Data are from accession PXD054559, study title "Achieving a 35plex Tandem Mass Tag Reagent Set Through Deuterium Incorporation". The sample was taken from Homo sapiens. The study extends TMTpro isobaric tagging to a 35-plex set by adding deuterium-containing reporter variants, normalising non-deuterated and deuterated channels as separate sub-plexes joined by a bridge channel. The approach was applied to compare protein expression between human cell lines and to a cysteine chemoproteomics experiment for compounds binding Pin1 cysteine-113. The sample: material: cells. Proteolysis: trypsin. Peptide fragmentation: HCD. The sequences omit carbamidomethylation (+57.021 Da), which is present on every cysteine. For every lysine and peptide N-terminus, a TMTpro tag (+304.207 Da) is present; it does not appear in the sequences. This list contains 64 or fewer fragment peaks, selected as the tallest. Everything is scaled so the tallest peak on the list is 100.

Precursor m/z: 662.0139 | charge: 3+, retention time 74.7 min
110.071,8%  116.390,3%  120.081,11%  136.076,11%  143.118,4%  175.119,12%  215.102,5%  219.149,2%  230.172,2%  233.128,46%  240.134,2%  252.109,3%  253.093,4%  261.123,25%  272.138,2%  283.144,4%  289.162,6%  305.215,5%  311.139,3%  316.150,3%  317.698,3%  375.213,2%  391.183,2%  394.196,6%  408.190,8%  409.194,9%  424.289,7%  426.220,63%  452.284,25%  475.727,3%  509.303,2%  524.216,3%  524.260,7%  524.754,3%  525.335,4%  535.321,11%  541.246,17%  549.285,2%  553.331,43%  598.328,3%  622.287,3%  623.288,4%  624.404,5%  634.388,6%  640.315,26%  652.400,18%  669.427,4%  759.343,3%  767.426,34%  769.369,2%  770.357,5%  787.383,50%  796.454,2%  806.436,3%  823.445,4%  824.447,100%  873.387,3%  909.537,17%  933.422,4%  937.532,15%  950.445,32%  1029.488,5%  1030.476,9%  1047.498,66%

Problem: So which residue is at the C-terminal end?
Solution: R (arginine).

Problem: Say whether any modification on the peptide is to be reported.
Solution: No modification to report.

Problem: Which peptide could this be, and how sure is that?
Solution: FTVDGIPYFVDHNR, almost certain, 99%

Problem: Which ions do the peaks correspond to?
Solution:
b5	824.447
y8	1047.498
y3	426.220
y6	787.383
internal PY-CO	233.128
b2	553.331
b4	767.426
y7	950.445
y5	640.315
internal PY	261.123
b1	452.284
b3	652.400
y4	541.246
a6	909.537
b6	937.532
y1	175.119
b2-H2O	535.321
imm. F	120.081
imm. Y	136.076
y3-NH3	409.194
y8-NH3	1030.476
internal PYF	408.190
imm. H	110.071
a1	424.289
y2	289.162
b3-H2O	634.388
y6 2+	394.196
y6-NH3	770.357
tag ion	305.215
internal VD	215.102
a3	624.404
y8-H2O	1029.488
internal DH	253.093
internal YF-CO	283.144
y7-NH3	933.422
y5-NH3	623.288
a2	525.335
y4-NH3	524.216
y7 2+	475.727
internal PYFVDH	759.343
b5-H2O	806.436
internal PYFVD	622.287
internal HN	252.109
internal TVD	316.150
internal YF	311.139
y2-NH3	272.138
y6-H2O	769.369
a5	796.454

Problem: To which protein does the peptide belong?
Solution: E3 ubiquitin-protein ligase Itchy homolog (ITCH, Q96J02), residues 488 to 501.